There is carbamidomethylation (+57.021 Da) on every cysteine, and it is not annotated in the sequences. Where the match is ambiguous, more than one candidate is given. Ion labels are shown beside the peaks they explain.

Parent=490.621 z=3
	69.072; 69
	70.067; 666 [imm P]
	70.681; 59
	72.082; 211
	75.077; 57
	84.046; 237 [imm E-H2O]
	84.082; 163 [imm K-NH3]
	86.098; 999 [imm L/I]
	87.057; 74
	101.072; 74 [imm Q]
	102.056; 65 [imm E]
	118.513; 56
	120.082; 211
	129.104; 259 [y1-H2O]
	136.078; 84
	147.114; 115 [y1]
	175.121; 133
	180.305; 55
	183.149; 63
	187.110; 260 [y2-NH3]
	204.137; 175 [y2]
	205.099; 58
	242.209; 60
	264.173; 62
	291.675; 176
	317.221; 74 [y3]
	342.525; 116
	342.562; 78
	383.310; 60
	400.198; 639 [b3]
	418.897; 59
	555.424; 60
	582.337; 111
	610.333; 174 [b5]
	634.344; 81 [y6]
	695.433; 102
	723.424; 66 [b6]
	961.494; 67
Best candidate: RDQPIILTSELGK
Reliability: 0.99
Molecular formula: C64H112N18O21
Monoisotopic mass: 1468.8249 Da
Intensity explained: 66%
Bond coverage: 7 of 12
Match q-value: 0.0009
Measured neutral mass: 1468.841 Da
Order not shown by the fragments: R1-Q3, P4-I5, T8-E10

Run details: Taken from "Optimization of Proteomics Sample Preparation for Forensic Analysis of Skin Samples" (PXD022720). Organism(s): Homo sapiens. Experimental condition: material: epidermal skin (pooled from donors); extract: ProteaseMAX surfactant; time: 16 h trypsin digestion; digestion temperature: 37 °C. Digestion: trypsin. The measurements were made on Q Exactive.